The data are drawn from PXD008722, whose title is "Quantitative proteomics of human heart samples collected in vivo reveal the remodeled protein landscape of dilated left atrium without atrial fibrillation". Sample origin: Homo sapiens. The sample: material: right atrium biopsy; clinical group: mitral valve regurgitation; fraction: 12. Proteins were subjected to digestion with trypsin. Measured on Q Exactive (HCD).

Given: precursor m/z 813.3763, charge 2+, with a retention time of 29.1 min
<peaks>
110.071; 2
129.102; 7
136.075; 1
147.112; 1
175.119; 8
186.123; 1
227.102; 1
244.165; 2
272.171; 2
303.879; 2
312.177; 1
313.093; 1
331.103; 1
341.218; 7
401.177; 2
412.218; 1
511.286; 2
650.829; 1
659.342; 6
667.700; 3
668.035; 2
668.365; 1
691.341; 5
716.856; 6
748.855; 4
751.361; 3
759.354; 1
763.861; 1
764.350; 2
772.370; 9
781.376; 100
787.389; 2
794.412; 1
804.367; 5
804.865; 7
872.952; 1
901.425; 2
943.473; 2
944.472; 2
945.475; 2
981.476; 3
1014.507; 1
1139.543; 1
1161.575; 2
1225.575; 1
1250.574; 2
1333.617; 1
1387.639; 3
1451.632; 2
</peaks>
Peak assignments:
175.119: y1 +R
312.177: y2 +H
764.350: y6
1225.575: y10
691.341: y11^2+ +R
748.855: y12^2+ +D
401.177: b3 +EDR
1451.632: b12
901.425: y8-CH4SO
1014.507: y9-CH4SO
1161.575: y10-CH4SO
659.342: y11-CH4SO^2+
716.856: y12-CH4SO^2+
1250.574: b11-CH4SO
1387.639: b12-CH4SO
781.376: precursor-CH4SO^2+
804.367: precursor-H2O^2+
804.865: precursor-NH3^2+
110.071: immonium H
Sequence: EDRFLNSFASM(ox)HR (confidence 99%)
Error: -2.2 ppm | Backbone bonds with an ion: 6 of 12 | Source protein: NADH dehydrogenase [ubiquinone] 1 alpha subcomplex subunit 9, mitochondrial (NDUFA9, Q16795) | Measured neutral mass: 1624.738 Da | Order not shown by the fragments: F4-S7, F8-M11